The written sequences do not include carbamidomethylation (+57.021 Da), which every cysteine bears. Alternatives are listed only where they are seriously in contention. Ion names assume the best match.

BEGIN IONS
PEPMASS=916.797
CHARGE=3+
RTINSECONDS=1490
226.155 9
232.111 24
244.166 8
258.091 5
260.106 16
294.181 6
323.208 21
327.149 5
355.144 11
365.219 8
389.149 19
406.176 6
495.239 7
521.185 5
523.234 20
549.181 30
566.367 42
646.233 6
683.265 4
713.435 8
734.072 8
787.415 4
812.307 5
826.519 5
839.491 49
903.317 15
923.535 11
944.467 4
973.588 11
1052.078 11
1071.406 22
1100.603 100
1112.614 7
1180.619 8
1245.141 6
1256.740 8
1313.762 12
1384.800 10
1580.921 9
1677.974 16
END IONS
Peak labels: y2-H2O = 226.155, a2 = 232.111, y2 = 244.166, int(CP) = 258.091, b2 = 260.106, int(PPV) = 294.181, int(PPK) = 323.208, int(CPP) = 355.144, int(APPV) = 365.219, b3 = 389.149, a4 = 521.185, int(PPCPA) = 523.234, b4 = 549.181, y5 = 566.367, b5 = 646.233, y6 = 713.435, y22^3 = 787.415, y7 = 826.519, y16^2 = 839.491, b7 = 903.317, y18^2 = 923.535, y8 = 973.588, y20^2 = 1052.078, b9 = 1071.406, y21^2 = 1100.603, y22^2 = 1180.619, y23^2 = 1245.141, y11 = 1256.740, y12 = 1313.762, y13 = 1384.800, y15 = 1580.921, y16 = 1677.974
Top candidate: CVECPPCPAPPVAGPSVFLFPPKPK (99%)
Modified residues: only the fixed ones | Molecular formula: C127H194N30O32S3 | Monoisotopic mass: 2747.3638 Da | Matched intensity: 92% | Bonds covered: 15 of 24 | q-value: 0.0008

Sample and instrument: Sample organism: Homo sapiens. Experimental condition: material: blood plasma IgG; clinical group: healthy control. The sample was digested using trypsin. Spectra from Orbitrap Fusion Lumos, fragmentation method HCD.